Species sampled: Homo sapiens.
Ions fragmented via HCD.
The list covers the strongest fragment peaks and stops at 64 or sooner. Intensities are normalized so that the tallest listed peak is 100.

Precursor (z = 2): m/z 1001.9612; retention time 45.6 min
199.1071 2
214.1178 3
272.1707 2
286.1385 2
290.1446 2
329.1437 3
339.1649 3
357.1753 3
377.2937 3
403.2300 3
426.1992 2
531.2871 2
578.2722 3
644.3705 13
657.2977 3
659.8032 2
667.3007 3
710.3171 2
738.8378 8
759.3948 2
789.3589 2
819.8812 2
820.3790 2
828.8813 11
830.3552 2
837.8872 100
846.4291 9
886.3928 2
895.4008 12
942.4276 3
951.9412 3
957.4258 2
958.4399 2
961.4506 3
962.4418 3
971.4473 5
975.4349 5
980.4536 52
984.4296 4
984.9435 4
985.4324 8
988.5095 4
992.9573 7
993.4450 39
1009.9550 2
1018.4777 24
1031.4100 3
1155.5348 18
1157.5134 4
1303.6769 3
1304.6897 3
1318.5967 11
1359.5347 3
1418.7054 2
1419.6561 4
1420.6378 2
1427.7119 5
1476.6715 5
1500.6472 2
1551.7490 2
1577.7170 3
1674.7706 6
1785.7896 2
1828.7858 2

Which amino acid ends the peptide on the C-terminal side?
Arginine (R)

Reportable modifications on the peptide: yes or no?
Yes, it is modified: carbamylation on the N-terminus.

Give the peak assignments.
* 290.14 = y2
* 403.23 = y3
* 531.29 = y4
* 644.37 = y5
* 759.39 = y6
* 846.43 = y7
* 961.45 = y8
* 1018.48 = y9
* 1155.53 = y10
* 578.27 = y10^2
* 1318.60 = y11
* 659.80 = y11^2
* 1419.66 = y12
* 1476.67 = y13
* 738.84 = y13^2
* 1577.72 = y14
* 789.36 = y14^2
* 1674.77 = y15
* 837.89 = y15^2
* 895.40 = y16^2
* 951.94 = y17^2
* 214.12 = b2
* 329.14 = b3
* 426.20 = b4
* 985.43 = b9
* 1359.53 = b13
* 1828.79 = b17
* 828.88 = y15-18^2
* 886.39 = y16-18^2
* 667.30 = b7-18
* 992.96 = precursor-18^2
* 993.45 = precursor-17^2
* 199.11 = internal PT
* 357.18 = internal DLQ
* 657.30 = internal PTGTYH

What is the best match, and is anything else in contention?
(carb)-GIDPTGTYHGDSDLQLDR
Match confidence: near certain, 99%

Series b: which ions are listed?
b2, b3, b4, b9, b13 and b17.

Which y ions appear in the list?
y2, y3, y4, y5, y6, y7, y8, y9, y10, y11, y12, y13, y14, y15, y16 and y17.